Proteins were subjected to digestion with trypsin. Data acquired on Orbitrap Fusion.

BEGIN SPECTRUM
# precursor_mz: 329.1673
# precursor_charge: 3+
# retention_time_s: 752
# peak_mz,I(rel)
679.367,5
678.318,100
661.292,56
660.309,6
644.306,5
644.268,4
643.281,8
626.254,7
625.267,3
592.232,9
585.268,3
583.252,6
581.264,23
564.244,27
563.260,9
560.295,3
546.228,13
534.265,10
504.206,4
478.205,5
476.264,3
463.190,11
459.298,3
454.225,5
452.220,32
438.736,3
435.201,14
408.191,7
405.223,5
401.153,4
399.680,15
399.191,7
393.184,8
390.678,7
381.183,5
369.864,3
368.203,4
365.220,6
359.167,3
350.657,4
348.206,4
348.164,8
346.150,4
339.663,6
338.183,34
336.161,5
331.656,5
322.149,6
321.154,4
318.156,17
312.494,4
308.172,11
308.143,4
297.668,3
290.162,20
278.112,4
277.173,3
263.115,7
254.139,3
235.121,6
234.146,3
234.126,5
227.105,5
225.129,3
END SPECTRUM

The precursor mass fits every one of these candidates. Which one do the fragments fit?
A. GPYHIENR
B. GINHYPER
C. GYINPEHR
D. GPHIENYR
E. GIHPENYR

Answer E: GIHPENYR.

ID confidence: 99%
Explained peaks: 278.112 = internal-NY, 290.162 = b3-H2O+, 308.172 = b3+, 321.154 = y2-NH3+, 338.183 = y2+, 339.663 = y5++, 399.191 = y6-H2O++, 399.680 = y6-NH3++, 405.223 = b4+, 408.191 = y6++, 435.201 = y3-NH3+, 452.220 = y3+, 478.205 = internal-HPEN, 504.206 = internal-PENY, 534.265 = b5+, 563.260 = y4-H2O+, 564.244 = y4-NH3+, 581.264 = y4+, 660.309 = y5-H2O+, 661.292 = y5-NH3+, 678.318 = y5+